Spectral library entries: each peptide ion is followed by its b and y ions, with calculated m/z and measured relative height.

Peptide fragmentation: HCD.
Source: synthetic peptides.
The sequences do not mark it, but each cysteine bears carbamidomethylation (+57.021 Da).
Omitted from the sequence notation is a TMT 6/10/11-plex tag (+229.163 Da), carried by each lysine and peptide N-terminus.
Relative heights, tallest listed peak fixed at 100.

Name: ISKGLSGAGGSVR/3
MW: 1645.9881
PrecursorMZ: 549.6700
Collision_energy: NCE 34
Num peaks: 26
175.12 100 y1
274.19 8 y2
343.25 31 b1
361.22 3 y3
394.28 11 b3++
418.24 3 y4
422.79 23 b4++
430.29 12 b2
475.26 10 y5
479.33 20 b5++
522.84 17 b6++
546.30 7 y6
551.36 39 b7++
586.87 28 b8++
603.32 20 y7
609.36 16 y11++
615.38 31 b9++
643.90 70 b10++
652.88 86 y12++
687.41 69 b11++
690.35 36 y8
736.95 33 b12++
803.44 8 y9
844.57 2 b4
860.46 31 y10
1304.75 3 y12

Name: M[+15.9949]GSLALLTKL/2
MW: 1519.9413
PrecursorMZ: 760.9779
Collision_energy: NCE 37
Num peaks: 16
377.21 37 b1
434.23 8 b2
489.36 80 y2
521.26 18 b3
590.41 100 y3
634.34 16 b4
695.43 21 b9++
703.49 77 y4
705.38 25 b5
816.58 44 y5
818.46 18 b6
887.61 39 y6
1000.70 22 y7
1032.60 4 b8
1087.73 10 y8
1144.75 40 y9

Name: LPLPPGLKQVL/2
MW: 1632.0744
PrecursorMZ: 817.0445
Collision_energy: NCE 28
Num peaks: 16
343.25 100 b1
440.31 2 b2
540.85 28 y8++
553.39 37 b3
637.93 5 b8++
645.92 19 y10++
650.44 2 b4
701.96 10 b9++
716.49 2 y4
751.50 24 b10++
886.59 1 y6
917.60 1 b7
983.65 4 y7
1080.70 35 y8
1193.78 2 y9
1290.83 53 y10